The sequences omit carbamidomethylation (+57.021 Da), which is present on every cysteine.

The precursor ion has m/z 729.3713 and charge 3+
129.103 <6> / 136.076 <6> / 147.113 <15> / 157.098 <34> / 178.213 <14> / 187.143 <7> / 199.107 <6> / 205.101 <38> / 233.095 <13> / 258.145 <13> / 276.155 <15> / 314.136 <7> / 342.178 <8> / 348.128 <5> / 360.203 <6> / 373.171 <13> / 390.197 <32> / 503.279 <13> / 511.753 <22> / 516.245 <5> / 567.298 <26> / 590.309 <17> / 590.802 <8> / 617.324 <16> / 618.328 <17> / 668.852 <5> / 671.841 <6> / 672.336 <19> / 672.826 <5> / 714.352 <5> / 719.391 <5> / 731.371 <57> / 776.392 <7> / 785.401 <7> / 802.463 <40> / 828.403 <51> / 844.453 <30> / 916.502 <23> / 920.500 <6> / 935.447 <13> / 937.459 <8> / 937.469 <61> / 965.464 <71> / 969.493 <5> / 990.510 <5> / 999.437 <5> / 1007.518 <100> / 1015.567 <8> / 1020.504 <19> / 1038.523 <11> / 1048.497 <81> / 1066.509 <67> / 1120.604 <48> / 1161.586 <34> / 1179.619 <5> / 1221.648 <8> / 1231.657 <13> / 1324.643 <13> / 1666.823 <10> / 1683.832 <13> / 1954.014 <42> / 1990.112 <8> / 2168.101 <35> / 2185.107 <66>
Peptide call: TMDIRPNHTIYINNLNEK
Estimated probability: 99%
Modified residues: none | Chemical formula: C94H152N28O30S | Error: -1.3 ppm | Intensity explained: 69% | Bonds covered: 14 of 17 | Measured neutral mass: 2185.092 Da
Peak identities:
147.113: y1
276.155: y2
390.197: y3
503.279: y4
617.324: y5
731.371: y6
844.453: y7
1007.518: y8
1120.604: y9
1221.648: y10
1954.014: y16
233.095: b2
348.128: b3
714.352: b6
828.403: b7
965.464: b8
1066.509: b9
590.309: b10^2+
671.841: b11^2+
785.401: b13^2+
1683.832: b14
1020.504: b17^2+
129.103: y1-H2O
258.145: y2-H2O
373.171: y3-NH3
1048.497: b9-H2O
1161.586: b10-H2O
1324.643: b11-H2O
776.392: b13-H2O^2+
1666.823: b14-NH3
205.101: a2
937.469: a8
1038.523: a9
342.178: internal INN
136.076: immonium Y

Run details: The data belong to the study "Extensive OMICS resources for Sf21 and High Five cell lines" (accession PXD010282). The study covers Spodoptera frugiperda and Trichoplusia ni. Sample details: strain: High Five; material: cells; extract: tryptic peptides, high pH reversed-phase prefractionated; method: MaxQuant Andromeda peak list, HCD FTMS. Proteins were digested with trypsin. Fragment peaks have been charge-reduced to 1+ wherever their charge could be determined.